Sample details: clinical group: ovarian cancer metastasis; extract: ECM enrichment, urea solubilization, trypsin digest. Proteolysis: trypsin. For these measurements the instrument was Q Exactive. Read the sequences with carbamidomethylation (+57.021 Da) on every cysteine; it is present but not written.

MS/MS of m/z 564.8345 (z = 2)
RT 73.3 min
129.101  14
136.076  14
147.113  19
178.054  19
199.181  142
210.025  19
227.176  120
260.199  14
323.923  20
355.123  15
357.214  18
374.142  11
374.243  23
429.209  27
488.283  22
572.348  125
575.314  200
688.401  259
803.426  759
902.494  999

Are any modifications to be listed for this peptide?
None to report.

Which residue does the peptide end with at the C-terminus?
K (lysine).

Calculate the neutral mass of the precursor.
Result 1127.654 Da; calc: (m/z − 1.00728) × 2.

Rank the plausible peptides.
ILVDISNNLK
Confidence in the match: almost certain

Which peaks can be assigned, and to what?
129.10	y1-18
147.11	y1
199.18	a2
227.18	b2
260.20	y2
357.21	y3-17
374.24	y3
429.21	int. ISNN
488.28	y4
575.31	y5
688.40	y6
803.43	y7
902.49	y8

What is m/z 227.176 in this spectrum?
m/z 227.176 corresponds to b2, i.e. the first 2 residues (IL), charge 1+.

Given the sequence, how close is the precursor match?
The calculated m/z comes out at 564.8348, for an error of -0.5 ppm.